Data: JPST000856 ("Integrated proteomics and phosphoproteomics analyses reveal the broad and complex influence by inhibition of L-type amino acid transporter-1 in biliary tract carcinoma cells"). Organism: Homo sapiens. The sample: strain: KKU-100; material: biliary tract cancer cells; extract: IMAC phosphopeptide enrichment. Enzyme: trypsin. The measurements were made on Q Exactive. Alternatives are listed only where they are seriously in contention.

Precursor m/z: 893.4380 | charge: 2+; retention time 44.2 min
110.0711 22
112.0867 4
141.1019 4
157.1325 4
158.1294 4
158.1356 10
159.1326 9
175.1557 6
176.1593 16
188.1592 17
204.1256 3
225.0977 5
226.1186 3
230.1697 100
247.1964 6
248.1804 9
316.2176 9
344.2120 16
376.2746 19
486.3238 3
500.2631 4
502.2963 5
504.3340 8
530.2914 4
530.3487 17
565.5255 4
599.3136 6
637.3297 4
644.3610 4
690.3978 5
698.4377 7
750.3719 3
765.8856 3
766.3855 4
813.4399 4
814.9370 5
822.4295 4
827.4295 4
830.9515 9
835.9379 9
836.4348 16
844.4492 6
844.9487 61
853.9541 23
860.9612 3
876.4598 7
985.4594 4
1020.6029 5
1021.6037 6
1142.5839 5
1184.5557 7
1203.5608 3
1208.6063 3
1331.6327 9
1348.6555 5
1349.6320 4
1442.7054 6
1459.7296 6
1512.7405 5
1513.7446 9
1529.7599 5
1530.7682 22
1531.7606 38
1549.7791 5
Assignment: [TMT6plex]-NWS[Phospho]GRGEGEQK[TMT6plex] (confidence 90%)
Mods: a TMT 6/10/11-plex tag on the N-terminus, phosphorylation on S3 and a TMT 6/10/11-plex tag on K11
Chemical formula: C67[13C]8H119N20[15N]2O26P
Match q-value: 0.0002
Protein match: Telomerase-binding protein EST1A (SMG6, Q86US8)
Location: 330-340
Organism: Homo sapiens
Neutral mass: 1784.861 Da
Peak annotations: immonium R-NH3 112.09; cleaved tag 230.17; a1 316.22; b1 344.21; y1 376.27; y2-H2O 486.32; a2 502.30; y2 504.33; b2 530.29; b3-H3PO4 599.31; y4 690.40; parent-H3PO4²⁺ 844.45; y6 876.46; b9-H3PO4 1184.56